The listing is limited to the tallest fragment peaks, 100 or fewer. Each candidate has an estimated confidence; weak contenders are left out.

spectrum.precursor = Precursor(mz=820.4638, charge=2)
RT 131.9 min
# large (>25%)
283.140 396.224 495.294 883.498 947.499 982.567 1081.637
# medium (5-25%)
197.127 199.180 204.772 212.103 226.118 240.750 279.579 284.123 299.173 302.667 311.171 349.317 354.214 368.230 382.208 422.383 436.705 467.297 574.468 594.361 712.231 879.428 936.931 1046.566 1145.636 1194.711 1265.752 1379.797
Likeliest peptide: VPNALVVPIQSVTM(+15.99)R (0.90)
PTMs: oxidation on M14
Chemical formula: C72H126N20O21S
Calculated monoisotopic mass: 1638.9127 Da
Precursor error: +0.2 ppm
From protein: Membrane fusion efflux protein, putative (CT1348, Q8KCR5)
Position in protein: 314-328
Protein's organism: Chlorobaculum tepidum
Stretches of unproven order: V1-P2, P8-R15
Peaks accounted for:
  947.499 y8+
  1046.566 y9+ +V
  1145.636 y10+ +V
  197.127 b2+ +VP
  311.171 b3+ +N
  382.208 b4+ +A
  495.294 b5+ +L
  594.361 b6+ +V
  883.498 y8-CH4SO+
  982.567 y9-CH4SO+
  1081.637 y10-CH4SO+
  1265.752 y12-CH4SO+
  1379.797 y13-CH4SO+
  354.214 a4+
  467.297 a5+
  283.140 int PNA
  299.173 int NAL
  396.224 int PNAL

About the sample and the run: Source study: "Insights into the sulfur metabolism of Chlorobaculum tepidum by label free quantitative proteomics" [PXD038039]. Derived from Chlorobaculum tepidum TLS. Conditions of this sample: material: whole cell lysate; time: 40 hours post incubation. Digested with trypsin. MS2 fragmentation method: HCD.